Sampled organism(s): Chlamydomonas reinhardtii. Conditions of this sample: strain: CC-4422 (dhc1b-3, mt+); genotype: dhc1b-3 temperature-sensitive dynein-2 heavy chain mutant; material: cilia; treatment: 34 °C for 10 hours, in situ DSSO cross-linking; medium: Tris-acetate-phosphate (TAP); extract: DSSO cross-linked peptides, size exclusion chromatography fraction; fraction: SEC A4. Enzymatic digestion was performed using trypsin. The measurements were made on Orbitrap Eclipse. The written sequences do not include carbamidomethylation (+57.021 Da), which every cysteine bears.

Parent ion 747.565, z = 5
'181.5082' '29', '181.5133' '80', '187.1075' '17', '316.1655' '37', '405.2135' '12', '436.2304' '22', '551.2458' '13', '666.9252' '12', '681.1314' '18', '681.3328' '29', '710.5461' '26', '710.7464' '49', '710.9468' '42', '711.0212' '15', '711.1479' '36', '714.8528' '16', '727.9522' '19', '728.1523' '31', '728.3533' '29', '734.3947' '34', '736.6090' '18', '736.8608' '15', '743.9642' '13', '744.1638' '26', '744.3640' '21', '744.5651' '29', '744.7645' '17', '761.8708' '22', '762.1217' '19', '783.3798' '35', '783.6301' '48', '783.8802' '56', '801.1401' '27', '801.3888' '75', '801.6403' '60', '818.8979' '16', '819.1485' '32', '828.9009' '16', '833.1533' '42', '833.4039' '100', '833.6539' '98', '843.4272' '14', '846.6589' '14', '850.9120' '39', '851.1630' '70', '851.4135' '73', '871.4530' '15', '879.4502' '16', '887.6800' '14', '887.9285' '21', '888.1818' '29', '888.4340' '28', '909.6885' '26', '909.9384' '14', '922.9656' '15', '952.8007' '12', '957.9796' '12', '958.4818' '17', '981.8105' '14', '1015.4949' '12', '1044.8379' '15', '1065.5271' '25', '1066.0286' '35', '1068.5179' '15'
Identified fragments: 734.3947 (y8) | 871.4530 (y9 +H) | 436.2304 (y9^2) | 843.4272 (y17^2) | 957.9796 (y20^2 +ASA) | 1065.5271 (y23^2 +SGA) | 187.1075 (b2 +VS) | 405.2135 (b4 +FA) | 316.1655 (b3-H2O) | 743.9642 (precursor-H2O^5) | 744.1638 (precursor-NH3^5) | 744.3640 (precursor-NH3^5+i) | 744.5651 (precursor-NH3^5+2i) | 744.7645 (precursor-NH3^5+3i) | 958.4818 (y20^2+i) | 1066.0286 (y23^2+i)
ID: VSFAGAASTSGHSHAHVSGAASASSGHAYLVHGGGGAFLR - 0.60